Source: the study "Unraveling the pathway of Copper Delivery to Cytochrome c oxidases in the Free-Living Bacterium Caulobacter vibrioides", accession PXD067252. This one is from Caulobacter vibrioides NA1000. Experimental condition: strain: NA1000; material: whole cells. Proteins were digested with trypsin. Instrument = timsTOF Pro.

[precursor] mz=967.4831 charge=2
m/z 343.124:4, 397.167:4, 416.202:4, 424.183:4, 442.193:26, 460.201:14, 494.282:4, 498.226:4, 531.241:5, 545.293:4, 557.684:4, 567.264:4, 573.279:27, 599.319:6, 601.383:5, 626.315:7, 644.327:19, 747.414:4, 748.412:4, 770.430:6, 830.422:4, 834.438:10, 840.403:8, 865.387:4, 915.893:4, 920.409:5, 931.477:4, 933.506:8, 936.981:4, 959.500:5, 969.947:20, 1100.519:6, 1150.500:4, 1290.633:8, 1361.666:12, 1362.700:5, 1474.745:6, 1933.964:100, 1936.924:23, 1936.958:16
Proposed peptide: N(+0.98)GSTVIAGDGQVSM(+15.99)GPTVVK
ID confidence: probable
Mass error: +2.8 ppm
Matched intensity: 38%
Backbone bonds with an ion: 6 of 19
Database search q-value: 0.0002
Precursor neutral mass: 1932.952 Da
Explained peaks:
m/z 343.124: b4-H2O
m/z 442.193: b5-H2O
m/z 460.201: b5
m/z 545.293: a6
m/z 573.279: b6
m/z 626.315: b7-H2O
m/z 644.327: b7
m/z 747.414: y7
m/z 834.438: y8
m/z 933.506: y9
m/z 1100.519: b12
m/z 1290.633: y13
m/z 1361.666: y14
m/z 1474.745: y15